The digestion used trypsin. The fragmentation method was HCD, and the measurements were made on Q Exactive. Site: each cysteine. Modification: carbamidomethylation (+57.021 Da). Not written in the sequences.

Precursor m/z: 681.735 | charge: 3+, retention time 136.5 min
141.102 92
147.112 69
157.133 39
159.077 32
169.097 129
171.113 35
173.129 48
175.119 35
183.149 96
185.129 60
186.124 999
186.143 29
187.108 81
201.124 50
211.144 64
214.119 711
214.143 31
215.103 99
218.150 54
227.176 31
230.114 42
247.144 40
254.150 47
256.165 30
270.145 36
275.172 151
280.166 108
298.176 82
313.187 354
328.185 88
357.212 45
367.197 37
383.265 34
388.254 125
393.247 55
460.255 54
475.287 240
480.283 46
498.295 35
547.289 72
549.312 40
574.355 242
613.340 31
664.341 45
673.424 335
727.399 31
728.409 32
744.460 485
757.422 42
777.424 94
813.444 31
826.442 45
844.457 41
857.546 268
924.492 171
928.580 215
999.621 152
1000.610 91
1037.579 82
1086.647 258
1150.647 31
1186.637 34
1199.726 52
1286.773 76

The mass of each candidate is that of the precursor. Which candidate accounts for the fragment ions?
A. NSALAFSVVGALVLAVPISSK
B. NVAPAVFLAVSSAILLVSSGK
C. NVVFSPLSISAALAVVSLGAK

Select C (NVVFSPLSISAALAVVSLGAK). Counting the matched b and y ions gives 1 for A, 2 for B and 21 for C.

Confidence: 0.99
Peak identities: 147.112 = y1+; 218.150 = y2+; 275.172 = y3+; 388.254 = y4+; 475.287 = y5+; 574.355 = y6+; 673.424 = y7+; 744.460 = y8+; 857.546 = y9+; 928.580 = y10+; 999.621 = y11+; 1086.647 = y12+; 1199.726 = y13+; 1286.773 = y14+; 214.119 = b2+; 313.187 = b3+; 460.255 = b4+; 547.289 = b5+; 757.422 = b7+; 844.457 = b8+; 1186.637 = b12+; 201.124 = y2-NH3+; 826.442 = b8-H2O+; 186.124 = a2+; 157.133 = internal AL-CO; 159.077 = internal SA; 169.097 = internal VS-H2O; 171.113 = internal AV; 183.149 = internal PL-CO; 185.129 = internal AL; 187.108 = internal VS; 211.144 = internal PL; 230.114 = internal SAA; 247.144 = internal VF; 256.165 = internal AAL; 280.166 = internal SPL-H2O; 298.176 = internal SPL; 357.212 = internal AVVS; 383.265 = internal LAVV; 498.295 = internal PLSIS